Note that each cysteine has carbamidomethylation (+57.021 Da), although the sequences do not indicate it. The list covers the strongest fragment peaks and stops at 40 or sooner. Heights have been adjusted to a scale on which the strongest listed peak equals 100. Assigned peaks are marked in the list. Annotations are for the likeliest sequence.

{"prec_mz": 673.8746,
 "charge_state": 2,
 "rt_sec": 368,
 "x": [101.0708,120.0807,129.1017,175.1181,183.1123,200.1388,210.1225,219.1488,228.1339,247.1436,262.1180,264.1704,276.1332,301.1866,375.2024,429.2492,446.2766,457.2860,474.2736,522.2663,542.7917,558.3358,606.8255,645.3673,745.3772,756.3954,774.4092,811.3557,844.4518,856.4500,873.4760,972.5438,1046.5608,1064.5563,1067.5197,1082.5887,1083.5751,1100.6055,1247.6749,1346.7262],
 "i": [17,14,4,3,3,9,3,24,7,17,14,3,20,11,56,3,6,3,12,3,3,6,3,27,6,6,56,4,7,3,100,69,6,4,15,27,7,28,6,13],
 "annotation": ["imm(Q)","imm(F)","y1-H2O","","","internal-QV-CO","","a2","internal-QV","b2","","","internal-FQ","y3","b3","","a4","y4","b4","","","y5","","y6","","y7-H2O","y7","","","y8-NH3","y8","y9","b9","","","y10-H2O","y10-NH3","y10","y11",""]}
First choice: VFQVVESTRPGK
Certainty: 0.99
Modifications: none
Molecular formula: C60H99N17O18
Share of listed intensity explained: 86%
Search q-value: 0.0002

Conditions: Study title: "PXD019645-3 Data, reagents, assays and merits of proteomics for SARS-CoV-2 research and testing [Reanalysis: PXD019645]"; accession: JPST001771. The sample: material: cells. Protease for the digest: trypsin. Recorded on Orbitrap Fusion Lumos.